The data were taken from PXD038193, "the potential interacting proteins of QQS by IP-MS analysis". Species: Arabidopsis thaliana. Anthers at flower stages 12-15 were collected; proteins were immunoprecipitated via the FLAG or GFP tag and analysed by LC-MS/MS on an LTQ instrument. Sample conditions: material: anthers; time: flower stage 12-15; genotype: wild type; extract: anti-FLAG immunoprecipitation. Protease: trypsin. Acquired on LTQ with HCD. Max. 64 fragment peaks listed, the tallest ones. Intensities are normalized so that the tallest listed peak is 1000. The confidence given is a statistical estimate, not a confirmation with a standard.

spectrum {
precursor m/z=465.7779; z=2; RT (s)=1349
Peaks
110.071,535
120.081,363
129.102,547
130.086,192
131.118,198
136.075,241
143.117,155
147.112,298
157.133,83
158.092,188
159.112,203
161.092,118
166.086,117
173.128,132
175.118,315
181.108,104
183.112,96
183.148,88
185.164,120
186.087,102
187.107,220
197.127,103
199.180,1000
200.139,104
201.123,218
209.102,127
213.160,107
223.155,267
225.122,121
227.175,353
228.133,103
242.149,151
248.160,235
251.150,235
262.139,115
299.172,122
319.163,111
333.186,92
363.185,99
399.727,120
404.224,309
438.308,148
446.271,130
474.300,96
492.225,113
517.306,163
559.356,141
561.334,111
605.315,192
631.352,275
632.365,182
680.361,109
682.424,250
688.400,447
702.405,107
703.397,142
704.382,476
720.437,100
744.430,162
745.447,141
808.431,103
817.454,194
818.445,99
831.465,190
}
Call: IIVITEDK [0.50]; alternatively IIVLEDTK [0.40]
Observed mass: 929.541 Da
Peak identities, taking the likeliest candidate: 147.112 -> y1, 262.139 -> y2, 492.225 -> y4, 605.315 -> y5, 704.382 -> y6, 817.454 -> y7, 227.175 -> b2, 129.102 -> y1-H2O, 130.086 -> y1-NH3, 199.180 -> a2